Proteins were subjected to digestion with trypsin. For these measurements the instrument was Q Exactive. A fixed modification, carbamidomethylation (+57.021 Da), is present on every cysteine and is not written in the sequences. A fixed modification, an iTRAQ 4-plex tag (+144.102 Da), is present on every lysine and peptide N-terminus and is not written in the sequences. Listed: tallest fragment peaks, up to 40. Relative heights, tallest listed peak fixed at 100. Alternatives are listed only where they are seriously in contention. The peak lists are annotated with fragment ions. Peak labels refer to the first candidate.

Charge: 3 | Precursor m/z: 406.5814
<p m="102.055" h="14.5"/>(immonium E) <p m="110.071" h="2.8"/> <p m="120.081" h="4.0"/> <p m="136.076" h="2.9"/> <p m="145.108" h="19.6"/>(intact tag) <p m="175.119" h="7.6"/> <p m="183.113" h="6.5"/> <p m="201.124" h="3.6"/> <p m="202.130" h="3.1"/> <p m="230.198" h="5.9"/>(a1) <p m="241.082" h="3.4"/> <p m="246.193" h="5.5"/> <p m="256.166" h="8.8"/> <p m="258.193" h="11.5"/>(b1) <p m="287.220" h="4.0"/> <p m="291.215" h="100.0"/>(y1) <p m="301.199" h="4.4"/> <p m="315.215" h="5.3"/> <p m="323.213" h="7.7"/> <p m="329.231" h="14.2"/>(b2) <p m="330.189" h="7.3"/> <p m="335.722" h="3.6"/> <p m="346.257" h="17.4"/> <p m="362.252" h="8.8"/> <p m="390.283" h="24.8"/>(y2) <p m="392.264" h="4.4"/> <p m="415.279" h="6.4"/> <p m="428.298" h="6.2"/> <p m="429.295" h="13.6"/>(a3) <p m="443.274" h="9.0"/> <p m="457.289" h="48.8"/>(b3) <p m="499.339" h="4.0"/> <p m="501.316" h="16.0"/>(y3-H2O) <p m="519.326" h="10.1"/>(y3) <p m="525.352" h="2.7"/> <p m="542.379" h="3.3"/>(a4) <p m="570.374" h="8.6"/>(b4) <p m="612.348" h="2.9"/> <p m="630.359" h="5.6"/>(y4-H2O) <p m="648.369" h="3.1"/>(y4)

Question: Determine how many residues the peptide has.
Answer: The peptide has 8 residues.

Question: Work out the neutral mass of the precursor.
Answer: Neutral mass = 3 × (m/z − 1.00728) = 1216.722 Da.

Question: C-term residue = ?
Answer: Lysine, symbol K.

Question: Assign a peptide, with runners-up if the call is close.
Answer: IAQLEEVK (confident)